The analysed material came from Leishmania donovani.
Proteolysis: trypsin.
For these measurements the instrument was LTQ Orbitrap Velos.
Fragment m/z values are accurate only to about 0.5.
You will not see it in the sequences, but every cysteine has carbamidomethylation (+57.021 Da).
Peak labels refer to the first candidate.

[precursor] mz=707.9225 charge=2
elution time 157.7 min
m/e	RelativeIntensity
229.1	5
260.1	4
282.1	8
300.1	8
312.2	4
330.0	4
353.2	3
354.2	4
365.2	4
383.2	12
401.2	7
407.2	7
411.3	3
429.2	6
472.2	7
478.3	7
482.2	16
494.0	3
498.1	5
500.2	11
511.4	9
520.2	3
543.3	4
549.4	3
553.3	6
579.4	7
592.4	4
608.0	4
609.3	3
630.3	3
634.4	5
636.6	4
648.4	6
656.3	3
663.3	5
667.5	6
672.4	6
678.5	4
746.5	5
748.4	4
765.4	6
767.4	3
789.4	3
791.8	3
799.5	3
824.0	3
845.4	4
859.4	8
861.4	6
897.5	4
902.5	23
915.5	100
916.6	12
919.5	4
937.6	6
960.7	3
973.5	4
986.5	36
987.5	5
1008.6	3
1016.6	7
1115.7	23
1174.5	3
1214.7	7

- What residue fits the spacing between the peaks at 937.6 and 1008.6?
  The observed gap, 71.0, agrees with the residue mass of alanine (A), 71.0.

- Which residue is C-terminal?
  Lysine, K.

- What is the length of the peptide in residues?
  13 amino acid residues.

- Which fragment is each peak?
  260.1 (y2), 407.2 (y3), 478.3 (y4), 353.2 (y6^2), 915.5 (y8), 986.5 (y9), 1115.7 (y10), 1214.7 (y11), 429.2 (b4), 500.2 (b5), 937.6 (b9), 1008.6 (b10), 897.5 (y8-H2O), 282.1 (b3-H2O), 411.3 (b4-H2O), 482.2 (b5-H2O), 579.4 (b6-H2O), 919.5 (b9-H2O), 401.2 (a4), 472.2 (a5), 916.6 (y8+i), 987.5 (y9+i)

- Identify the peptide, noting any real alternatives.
  VTVEAPINIAFIK 99%